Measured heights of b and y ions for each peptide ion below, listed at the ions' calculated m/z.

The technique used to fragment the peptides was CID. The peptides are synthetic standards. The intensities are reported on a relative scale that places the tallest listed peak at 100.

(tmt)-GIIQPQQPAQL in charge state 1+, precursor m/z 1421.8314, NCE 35
400.276 2 b2
428.250 2 y4
513.360 13 b3
556.309 2 y5
641.418 65 b4
738.471 2 b5
781.420 25 y7
866.530 21 b6
909.479 5 y8
994.588 100 b7
1022.563 2 y9
1091.641 2 b8
1162.678 16 b9
1290.737 41 b10

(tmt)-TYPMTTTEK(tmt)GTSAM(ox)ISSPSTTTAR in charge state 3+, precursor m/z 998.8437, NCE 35
494.281 50 b2
733.384 50 y7
756.413 50 b9++
820.416 50 y8
835.447 25 b11++
878.963 50 b12++
907.448 75 y9
914.482 75 b13++
920.985 50 y16++
1020.532 50 y10
1044.542 25 b15++
1131.573 25 b17++
1154.560 25 b8
1251.125 100 y22++
1332.656 50 y23++

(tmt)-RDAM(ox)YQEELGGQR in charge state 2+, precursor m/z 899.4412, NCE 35
360.199 4 y3
386.271 40 b1
417.220 12 y4
501.298 88 b2
530.305 100 y5
572.335 4 b3
659.347 80 y6
691.335 4 b9++
719.371 4 b4
719.845 4 b10++
748.356 8 b11++
788.390 20 y7
812.385 44 b12++
882.434 28 b5
916.448 4 y8
1010.493 8 b6
1079.512 12 y9
1139.535 52 b7
1268.578 60 b8
1297.584 100 y11
1381.662 4 b9
1412.611 44 y12
1495.705 4 b11
1623.763 24 b12

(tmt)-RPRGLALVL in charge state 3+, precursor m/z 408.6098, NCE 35
132.102 6 y1
231.170 3 y2
371.253 22 y7++
440.788 8 b6++
483.324 15 b2
497.330 100 b7++
546.864 79 b8++

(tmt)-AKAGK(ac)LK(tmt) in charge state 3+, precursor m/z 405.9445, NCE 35
245.184 5 y2++
279.184 2 b4++
301.207 3 b1
330.236 20 y3++
358.747 11 y4++
364.237 83 b5++
376.276 93 y1
394.266 15 y5++
420.779 26 b6++
429.302 23 b2
458.313 3 y6++
489.360 100 y2
500.339 18 b3
557.361 8 b4
659.465 3 y3
716.487 1 y4
727.466 3 b5

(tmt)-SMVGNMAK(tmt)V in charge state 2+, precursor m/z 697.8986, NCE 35
317.202 31 b1
448.243 60 b2
474.281 1 y7++
475.344 27 y2
546.381 31 y3
547.311 59 b3
604.333 17 b4
639.359 87 b8++
677.422 18 y4
718.376 31 b5
791.465 19 y5
848.486 100 y6
849.416 66 b6
920.453 29 b7
947.555 45 y7
1078.595 29 y8

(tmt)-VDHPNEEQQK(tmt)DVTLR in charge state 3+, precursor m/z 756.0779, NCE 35
288.203 1 y2
329.239 6 b1
389.251 3 y3
396.714 2 b5++
444.266 65 b2
461.235 1 b6++
488.319 36 y4
544.835 4 y7++
581.324 18 b3
589.786 4 b8++
603.346 4 y5
608.864 7 y8++
653.815 6 b9++
673.385 14 y9++
678.377 2 b4
737.907 28 y10++
792.420 3 b5
794.928 6 y11++
832.444 3 b10++
843.455 47 y12++
889.957 59 b11++
911.984 100 y13++
921.463 6 b6
939.492 7 b12++
960.604 4 y6
969.498 15 y14++
990.015 8 b13++
1046.557 22 b14++
1050.505 5 b7
1088.662 2 y7
1178.564 1 b8
1216.721 2 y8
1306.623 2 b9
1345.764 1 y9
1474.806 1 y10
1588.849 1 y11

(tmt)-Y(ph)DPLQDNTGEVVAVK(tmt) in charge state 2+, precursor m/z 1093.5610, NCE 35
376.276 36 y1
473.200 16 b1
475.344 16 y2
516.319 7 y8++
546.381 32 y3
573.340 2 y9++
588.227 100 b2
645.450 15 y4
685.280 4 b3
744.518 20 y5
798.364 18 b4
799.951 5 y13++
857.465 8 y14++
873.561 6 y6
926.422 16 b5
930.582 20 y7
1031.630 24 y8
1041.449 78 b6
1145.673 48 y9
1155.492 8 b7
1256.540 3 b8
1260.700 16 y10
1313.561 3 b9
1388.758 12 y11
1442.604 13 b10
1541.672 13 b11
1598.895 61 y13
1640.741 17 b12
1711.778 8 b13
1713.922 13 y14
1810.846 18 b14

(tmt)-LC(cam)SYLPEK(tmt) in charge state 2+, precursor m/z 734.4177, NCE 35
343.254 14 b1
376.276 29 y1
503.285 13 b2
505.318 4 y2
563.294 1 y7++
590.317 13 b3
602.371 100 y3
715.455 24 y4
753.380 44 b4
866.464 71 b5
878.518 10 y5
965.551 13 y6
1092.560 17 b7
1125.581 26 y7

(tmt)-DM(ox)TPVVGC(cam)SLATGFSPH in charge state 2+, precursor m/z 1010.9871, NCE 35
340.162 6 y3
345.197 44 b1
458.730 11 y9++
487.230 6 y4
492.233 6 b2
544.251 11 y5
593.280 11 b3
616.790 6 y12++
645.299 22 y6
666.324 11 y13++
690.333 6 b4
716.336 83 y7
765.375 11 y15++
789.401 33 b5
829.420 100 y8
838.892 39 y16++
888.470 39 b6
916.452 44 y9
945.491 17 b7
1105.522 17 b8
1133.504 28 y11
1192.554 17 b9
1232.573 11 y12
1305.638 22 b10
1376.675 22 b11
1428.694 22 y14
1477.723 11 b12
1676.777 11 y16
1681.813 11 b14
1768.845 28 b15
1865.897 11 b16

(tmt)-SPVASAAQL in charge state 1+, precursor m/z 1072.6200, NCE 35
317.202 4 b1
513.323 20 b3
584.361 29 b4
671.393 27 b5
742.430 49 b6
756.425 22 y8
813.467 80 b7
941.525 100 b8